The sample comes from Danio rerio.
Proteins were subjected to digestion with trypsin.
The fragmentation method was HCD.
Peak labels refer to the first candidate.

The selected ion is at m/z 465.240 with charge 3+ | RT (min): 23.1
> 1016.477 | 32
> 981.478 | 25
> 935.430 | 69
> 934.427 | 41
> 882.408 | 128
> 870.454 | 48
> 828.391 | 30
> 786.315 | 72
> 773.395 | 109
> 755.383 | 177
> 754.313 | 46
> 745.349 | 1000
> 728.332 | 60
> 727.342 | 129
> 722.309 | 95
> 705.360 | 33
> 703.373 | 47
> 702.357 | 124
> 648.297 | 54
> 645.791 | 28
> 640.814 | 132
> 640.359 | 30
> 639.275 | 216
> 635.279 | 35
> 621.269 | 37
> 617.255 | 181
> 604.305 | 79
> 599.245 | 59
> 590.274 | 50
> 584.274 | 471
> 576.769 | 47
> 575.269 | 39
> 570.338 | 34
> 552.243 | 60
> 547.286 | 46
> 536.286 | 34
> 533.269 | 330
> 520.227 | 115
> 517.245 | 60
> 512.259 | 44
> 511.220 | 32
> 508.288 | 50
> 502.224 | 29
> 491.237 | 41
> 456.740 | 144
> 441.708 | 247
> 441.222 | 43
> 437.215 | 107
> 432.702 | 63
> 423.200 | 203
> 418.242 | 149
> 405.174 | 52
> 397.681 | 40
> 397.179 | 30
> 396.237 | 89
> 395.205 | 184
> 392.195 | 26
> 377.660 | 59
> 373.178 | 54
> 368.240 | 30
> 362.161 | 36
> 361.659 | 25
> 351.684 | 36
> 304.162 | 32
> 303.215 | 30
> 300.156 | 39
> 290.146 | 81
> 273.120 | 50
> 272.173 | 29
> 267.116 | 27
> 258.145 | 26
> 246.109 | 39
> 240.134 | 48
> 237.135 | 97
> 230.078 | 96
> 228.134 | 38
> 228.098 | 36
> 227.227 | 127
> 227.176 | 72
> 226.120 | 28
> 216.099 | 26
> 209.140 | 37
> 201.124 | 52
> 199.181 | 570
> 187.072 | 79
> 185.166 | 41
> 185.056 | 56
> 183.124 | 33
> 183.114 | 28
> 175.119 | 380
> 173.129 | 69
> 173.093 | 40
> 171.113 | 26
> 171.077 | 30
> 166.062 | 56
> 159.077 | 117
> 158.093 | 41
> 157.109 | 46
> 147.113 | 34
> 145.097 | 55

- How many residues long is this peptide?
  Residues: 12.

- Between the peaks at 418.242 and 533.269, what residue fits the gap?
  The separation is 115.027, consistent with aspartate (D) at residue mass 115.027.

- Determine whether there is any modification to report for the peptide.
  No modifications to list.

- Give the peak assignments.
  147.113 y1; 418.242 y3; 533.269 y4; 648.297 y5; 745.349 y6; 373.178 y6(2+); 882.408 y7; 441.708 y7(2+); 981.478 y8; 491.237 y8(2+); 584.274 y10(2+); 640.814 y11(2+); 227.176 b2; 727.342 y6-H2O; 432.702 y7-H2O(2+); 575.269 y10-H2O(2+); 199.181 a2; 159.077 internal GE-CO; 171.113 internal IG; 187.072 internal GE; 209.140 internal VH-CO; 237.135 internal VH; 300.156 internal IGE; 423.200 internal GEVH; 599.245 internal PDDRD

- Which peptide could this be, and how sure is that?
  LIGEVHPDDRDK, 0.99

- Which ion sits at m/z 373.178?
  That's y6(2+) at m/z 373.178, in other words the last 6 residues (PDDRDK), charge 2+.

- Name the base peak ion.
  m/z 745.349 is y6: the last 6 residues (PDDRDK), charge 1+.

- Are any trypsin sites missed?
  The count is 1, after R10.

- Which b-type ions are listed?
  b2.